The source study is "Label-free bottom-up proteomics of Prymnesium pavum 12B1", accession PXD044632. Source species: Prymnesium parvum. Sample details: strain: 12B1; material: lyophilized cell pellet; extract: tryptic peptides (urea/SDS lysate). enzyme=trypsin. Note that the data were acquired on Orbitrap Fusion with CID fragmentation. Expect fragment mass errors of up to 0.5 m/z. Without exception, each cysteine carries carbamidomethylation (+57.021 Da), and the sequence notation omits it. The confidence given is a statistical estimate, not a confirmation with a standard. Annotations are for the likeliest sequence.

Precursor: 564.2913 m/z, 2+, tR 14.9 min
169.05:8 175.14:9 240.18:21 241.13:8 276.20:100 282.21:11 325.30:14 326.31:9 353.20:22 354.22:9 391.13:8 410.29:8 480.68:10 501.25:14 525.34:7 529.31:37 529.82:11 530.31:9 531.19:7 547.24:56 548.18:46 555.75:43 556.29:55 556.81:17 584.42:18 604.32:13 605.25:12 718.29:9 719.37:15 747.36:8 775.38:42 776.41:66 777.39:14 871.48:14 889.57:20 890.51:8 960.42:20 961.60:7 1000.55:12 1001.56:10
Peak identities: 547.24: y6; 604.32: y7; 718.29: y8; 775.38: y9; 169.05: b2; 240.18: b3; 353.20: b4; 410.29: b5; 871.48: y10-NH3; 325.30: a4; 555.75: prec-H2O(2+)
Proposed peptide: APALGNGGGQASK
P(correct): 99%
Error: -4.5 ppm | Bond coverage: 6 of 12 | Species: Prymnesium parvum | Neutral mass: 1126.568 Da | Order not fixed by the main ion series: A1-P2, G8-K13